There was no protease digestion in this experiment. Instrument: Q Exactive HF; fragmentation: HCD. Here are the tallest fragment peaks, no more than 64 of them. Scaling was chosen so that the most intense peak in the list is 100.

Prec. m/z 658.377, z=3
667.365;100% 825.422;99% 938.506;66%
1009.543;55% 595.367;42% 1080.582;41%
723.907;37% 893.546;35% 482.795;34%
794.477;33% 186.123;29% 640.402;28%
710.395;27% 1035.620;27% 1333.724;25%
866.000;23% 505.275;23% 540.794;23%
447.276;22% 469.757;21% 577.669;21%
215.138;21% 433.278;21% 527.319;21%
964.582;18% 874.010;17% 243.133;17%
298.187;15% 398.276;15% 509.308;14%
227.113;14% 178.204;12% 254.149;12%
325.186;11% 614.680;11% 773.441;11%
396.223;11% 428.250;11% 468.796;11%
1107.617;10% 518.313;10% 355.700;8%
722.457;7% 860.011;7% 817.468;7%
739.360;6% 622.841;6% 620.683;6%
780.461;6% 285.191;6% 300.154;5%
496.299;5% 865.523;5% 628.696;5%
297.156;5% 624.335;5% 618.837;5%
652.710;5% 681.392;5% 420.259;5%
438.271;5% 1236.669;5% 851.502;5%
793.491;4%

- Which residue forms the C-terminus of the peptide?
  Alanine, A.

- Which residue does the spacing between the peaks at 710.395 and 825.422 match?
  The distance between the peaks is 115.027, which fits the residue mass of aspartate (D), 115.027.

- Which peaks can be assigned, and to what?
  227.113 -> y2 | 496.299 -> y4 | 595.367 -> y5 | 298.187 -> y5^2 | 710.395 -> y6 | 355.700 -> y6^2 | 825.422 -> y7 | 938.506 -> y8 | 469.757 -> y8^2 | 1009.543 -> y9 | 505.275 -> y9^2 | 1080.582 -> y10 | 540.794 -> y10^2 | 1236.669 -> y12 | 618.837 -> y12^2 | 1333.724 -> y13 | 667.365 -> y13^2 | 723.907 -> y14^2 | 773.441 -> y15^2 | 866.000 -> y17^2 | 577.669 -> y17^3 | 620.683 -> y18^3 | 243.133 -> b2 | 300.154 -> b3 | 428.250 -> b4 | 527.319 -> b5 | 640.402 -> b6 | 794.477 -> b8 | 893.546 -> b9 | 447.276 -> b9^2 | 964.582 -> b10 | 482.795 -> b10^2 | 1035.620 -> b11 | 518.313 -> b11^2 | 817.468 -> b16^2 | 874.010 -> b17^2 | 509.308 -> b5-H2O | 438.271 -> b9-H2O^2 | 215.138 -> a2 | 186.123 -> GK internal | 254.149 -> PGV internal | 285.191 -> GKV internal | 325.186 -> PGVA internal | 396.223 -> PGVAA internal | 398.276 -> GKVL internal

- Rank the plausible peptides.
  LEGKVLPGVAALDDVRIHA
Confidence: 99%